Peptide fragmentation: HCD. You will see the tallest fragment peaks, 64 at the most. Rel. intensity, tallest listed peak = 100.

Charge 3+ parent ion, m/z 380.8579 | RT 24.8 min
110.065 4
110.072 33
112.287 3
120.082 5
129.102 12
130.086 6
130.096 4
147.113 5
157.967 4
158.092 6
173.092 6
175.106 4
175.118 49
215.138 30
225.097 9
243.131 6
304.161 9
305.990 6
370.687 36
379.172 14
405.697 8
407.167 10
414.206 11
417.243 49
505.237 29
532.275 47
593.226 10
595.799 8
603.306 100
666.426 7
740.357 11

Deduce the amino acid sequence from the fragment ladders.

The uncharged mass of the precursor at m/z 380.8579 (3+) is 1139.552 Da.

The y ions, taken from the C-terminus, build up from water plus a proton (19.018):
y1 175.118: +156.100 = R
y2 304.161: +129.043 = E
y3 417.243: +113.082 = L/I
y4 532.275: +115.032 = D
y5 603.306: +71.031 = A
y6 740.357: +137.051 = H
What remains between the final y ion and the whole peptide (MH+)? 400.20 = unidentified residues

Result: [400.20]HADLER, incomplete where a mass is shown. Any L could be I.

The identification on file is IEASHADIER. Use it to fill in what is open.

IEAS weighs 400.196, for the gap of 400.20.
Peptide mass: 1139.557 Da (calculated).

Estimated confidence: 0.99
Fragment assignments:
mz,ion
110.072,imm H
158.092,y1-NH3
175.118,y1
215.138,a2
225.097,internal SH
243.131,b2
304.161,y2
370.687,y6²⁺
414.206,y7²⁺
417.243,y3
505.237,y9-H2O²⁺
532.275,y4
603.306,y5
740.357,y6